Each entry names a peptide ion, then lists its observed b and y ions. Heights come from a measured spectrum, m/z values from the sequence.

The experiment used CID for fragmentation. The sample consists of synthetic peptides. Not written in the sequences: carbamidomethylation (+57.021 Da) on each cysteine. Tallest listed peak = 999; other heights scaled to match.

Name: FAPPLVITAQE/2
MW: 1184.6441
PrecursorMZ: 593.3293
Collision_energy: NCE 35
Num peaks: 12
276.119 20 y2
347.156 10 y3
448.204 220 y4
526.302 50 b5
561.288 869 y5
625.371 999 b6
660.356 40 y6
738.455 310 b7
839.503 30 b8
910.540 30 b9
967.546 20 y9
1038.583 40 y10

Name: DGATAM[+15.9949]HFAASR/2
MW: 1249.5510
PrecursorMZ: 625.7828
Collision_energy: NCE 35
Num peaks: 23
244.093 40 b3
262.151 50 y2
333.188 80 y3
345.140 50 b4
404.225 170 y4
416.178 30 b5
418.198 40 y7^2
453.716 80 y8^2
495.211 20 b10^2
504.240 320 y9^2
539.759 80 y10^2
551.294 210 y5
563.213 30 b6
568.269 999 y11^2
688.353 280 y6
700.272 70 b7
835.388 200 y7
847.340 90 b8
906.425 140 y8
918.377 60 b9
989.415 50 b10
1007.473 50 y9
1076.447 20 b11

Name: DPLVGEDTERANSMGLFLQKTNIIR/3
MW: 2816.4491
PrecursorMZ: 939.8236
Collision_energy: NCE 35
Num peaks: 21
326.171 74 b3
425.239 37 b4
515.330 37 y4
616.378 185 y5
726.330 74 b7
744.473 185 y6
786.852 74 b15^2
817.956 222 y14^2
843.394 74 b16^2
872.531 222 y7
916.928 37 b17^2
931.525 37 y16^2
985.615 148 y8
1046.570 222 y18^2
1104.084 74 y19^2
1132.684 148 y9
1168.605 74 y20^2
1197.116 999 y21^2
1246.650 407 y22^2
1302.789 74 y11
1322.176 111 b24^2

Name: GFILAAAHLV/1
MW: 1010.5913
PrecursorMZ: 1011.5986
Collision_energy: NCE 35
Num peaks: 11
368.229 40 y3
439.266 20 y4
502.302 10 b5
510.303 40 y5
573.340 30 b6
581.341 30 y6
644.377 70 b7
694.425 30 y7
781.436 380 b8
807.509 20 y8
894.520 999 b9

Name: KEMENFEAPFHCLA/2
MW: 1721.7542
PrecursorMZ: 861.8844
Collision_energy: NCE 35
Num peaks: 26
363.170 70 y3
389.185 20 b3
500.229 170 y4
518.228 40 b4
612.274 10 b10^2
632.271 30 b5
647.297 40 y5
667.795 30 y11^2
680.803 240 b11^2
744.350 929 y6
760.818 699 b12^2
779.339 110 b6
797.837 70 y13^2
815.387 470 y7
817.361 999 b13^2
908.382 270 b7
944.429 140 y8
979.419 719 b8
1076.472 30 b9
1091.498 130 y9
1205.541 160 y10
1223.540 260 b10
1334.583 50 y11
1360.599 260 b11
1465.624 90 y12
1594.667 70 y13

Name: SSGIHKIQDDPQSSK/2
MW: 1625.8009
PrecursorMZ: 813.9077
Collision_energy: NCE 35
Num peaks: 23
321.177 60 y3
482.236 100 b5
546.288 999 y5
610.331 150 b6
641.823 160 y11^2
653.823 20 b12^2
661.315 340 y6
697.339 30 b13^2
698.365 20 y12^2
723.415 160 b7
726.876 50 y13^2
740.855 60 b14^2
770.392 30 y14^2
776.342 70 y7
851.473 60 b8
904.401 110 y8
966.500 370 b9
1017.485 220 y9
1081.527 889 b10
1145.580 160 y10
1282.639 40 y11
1306.639 40 b12
1393.671 20 b13

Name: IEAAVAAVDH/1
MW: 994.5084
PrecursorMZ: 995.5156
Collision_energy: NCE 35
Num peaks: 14
314.171 40 b3
370.172 120 y3
385.208 60 b4
441.209 250 y4
484.277 160 b5
512.246 400 y5
555.314 370 b6
611.315 150 y6
626.351 999 b7
682.352 130 y7
725.419 529 b8
753.389 410 y8
840.446 340 b9
882.432 20 y9

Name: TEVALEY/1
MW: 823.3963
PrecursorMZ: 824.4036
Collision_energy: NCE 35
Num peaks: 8
311.124 20 y2
330.166 60 b3
401.203 90 b4
424.208 40 y3
495.245 50 y4
514.287 350 b5
594.313 110 y5
643.330 999 b6

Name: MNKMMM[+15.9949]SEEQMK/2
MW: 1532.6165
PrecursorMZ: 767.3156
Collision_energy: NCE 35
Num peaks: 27
246.091 42 b2
278.153 104 y2
374.186 104 b3
392.155 21 b6^2
406.212 125 y3
500.192 42 b8^2
505.226 416 b4
535.254 250 y4
564.713 42 b9^2
580.726 62 y9^2
628.743 104 b10^2
636.267 333 b5
644.774 999 y10^2
664.297 166 y5
694.263 166 b11^2
701.795 229 y11^2
751.329 562 y6
783.302 146 b6
870.334 21 b7
898.365 395 y7
999.377 146 b8
1029.405 645 y8
1128.419 229 b9
1160.445 770 y9
1256.478 146 b10
1288.540 62 y10
1387.518 104 b11